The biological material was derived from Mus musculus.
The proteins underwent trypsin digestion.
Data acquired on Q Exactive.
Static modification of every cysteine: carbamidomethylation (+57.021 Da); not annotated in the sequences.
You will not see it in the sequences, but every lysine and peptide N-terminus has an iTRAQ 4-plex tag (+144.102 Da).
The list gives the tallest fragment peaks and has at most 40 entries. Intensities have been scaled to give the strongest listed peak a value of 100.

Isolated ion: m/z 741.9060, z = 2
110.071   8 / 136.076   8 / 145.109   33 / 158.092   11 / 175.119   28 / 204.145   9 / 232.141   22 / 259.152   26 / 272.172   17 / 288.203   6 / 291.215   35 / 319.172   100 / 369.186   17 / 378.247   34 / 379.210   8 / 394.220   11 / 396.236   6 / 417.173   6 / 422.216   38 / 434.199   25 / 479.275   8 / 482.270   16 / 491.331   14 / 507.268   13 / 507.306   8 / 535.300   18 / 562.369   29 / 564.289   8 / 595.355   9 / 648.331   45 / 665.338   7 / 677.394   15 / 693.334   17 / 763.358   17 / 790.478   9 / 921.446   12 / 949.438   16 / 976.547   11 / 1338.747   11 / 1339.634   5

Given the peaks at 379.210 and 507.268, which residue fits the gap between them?
Difference 128.058, in line with glutamine (Q) (residue mass 128.059).

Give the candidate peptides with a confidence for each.
SFQGEIDALSK [high]

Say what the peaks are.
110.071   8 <n/a> / 136.076   8 <n/a> / 145.109   33 <whole tag> / 158.092   11 <n/a> / 175.119   28 <n/a> / 204.145   9 <a1> / 232.141   22 <b1> / 259.152   26 <n/a> / 272.172   17 <n/a> / 288.203   6 <n/a> / 291.215   35 <y1> / 319.172   100 <n/a> / 369.186   17 <n/a> / 378.247   34 <y2> / 379.210   8 <b2> / 394.220   11 <n/a> / 396.236   6 <n/a> / 417.173   6 <n/a> / 422.216   38 <n/a> / 434.199   25 <n/a> / 479.275   8 <a3> / 482.270   16 <n/a> / 491.331   14 <y3> / 507.268   13 <b3> / 507.306   8 <n/a> / 535.300   18 <n/a> / 562.369   29 <y4> / 564.289   8 <b4> / 595.355   9 <n/a> / 648.331   45 <n/a> / 665.338   7 <a5> / 677.394   15 <y5> / 693.334   17 <b5> / 763.358   17 <n/a> / 790.478   9 <y6> / 921.446   12 <b7> / 949.438   16 <n/a> / 976.547   11 <y8> / 1338.747   11 <n/a> / 1339.634   5 <n/a>

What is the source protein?
Homeobox protein cut-like 1 (Cux1, P53564), residues 59 to 69.